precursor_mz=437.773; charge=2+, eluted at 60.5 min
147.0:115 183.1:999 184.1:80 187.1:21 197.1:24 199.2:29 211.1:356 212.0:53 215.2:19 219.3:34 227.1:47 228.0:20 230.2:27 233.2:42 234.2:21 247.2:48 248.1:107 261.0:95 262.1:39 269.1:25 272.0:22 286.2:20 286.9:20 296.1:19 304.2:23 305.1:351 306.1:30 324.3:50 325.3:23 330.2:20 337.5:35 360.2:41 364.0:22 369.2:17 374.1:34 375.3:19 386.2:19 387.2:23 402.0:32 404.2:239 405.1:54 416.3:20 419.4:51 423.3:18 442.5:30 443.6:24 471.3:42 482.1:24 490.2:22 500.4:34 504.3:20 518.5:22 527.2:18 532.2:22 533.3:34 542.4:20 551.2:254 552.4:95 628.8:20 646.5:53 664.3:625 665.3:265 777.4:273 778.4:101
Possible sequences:
* PILFVGTK 0.99
PTMs: none
Calculated monoisotopic mass: 873.5324 Da
Share of listed intensity explained: 73%
Backbone bonds with an ion: 7 of 7
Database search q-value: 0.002
Protein: Small ribosomal subunit protein uS2 (rpsB, D6GRX9)
Species: Filifactor alocis
Neutral mass: 873.531 Da
Order not shown by the fragments: none
Fragment assignments:
147.0 115 y1
183.1 999 a2
184.1 80 ?
187.1 21 ?
197.1 24 ?
199.2 29 ?
211.1 356 b2
212.0 53 ?
215.2 19 ?
219.3 34 ?
227.1 47 ?
228.0 20 ?
230.2 27 y2-H2O
233.2 42 ?
234.2 21 ?
247.2 48 ?
248.1 107 y2
261.0 95 ?
262.1 39 ?
269.1 25 ?
272.0 22 ?
286.2 20 ?
286.9 20 ?
296.1 19 ?
304.2 23 ?
305.1 351 y3
306.1 30 ?
324.3 50 ?
325.3 23 ?
330.2 20 ?
337.5 35 ?
360.2 41 ?
364.0 22 ?
369.2 17 ?
374.1 34 ?
375.3 19 ?
386.2 19 ?
387.2 23 y4-NH3
402.0 32 ?
404.2 239 y4
405.1 54 y4 isotope
416.3 20 ?
419.4 51 ?
423.3 18 ?
442.5 30 ?
443.6 24 ?
471.3 42 b4
482.1 24 ?
490.2 22 ?
500.4 34 ?
504.3 20 ?
518.5 22 ?
527.2 18 ?
532.2 22 ?
533.3 34 y5-H2O
542.4 20 ?
551.2 254 y5
552.4 95 y5 isotope
628.8 20 ?
646.5 53 ?
664.3 625 y6
665.3 265 y6 isotope
777.4 273 y7
778.4 101 y7 isotope

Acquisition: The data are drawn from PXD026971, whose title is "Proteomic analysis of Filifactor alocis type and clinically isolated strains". Sample: Filifactor alocis. Sample conditions: material: cells; medium: fastidious anaerobe agar; time: 3 days; extract: tryptic digest (PreOmics iST). Protein cleavage by trypsin. Data were collected with HCD fragmentation on Orbitrap Fusion. Fragment m/z values are accurate only to about 0.5.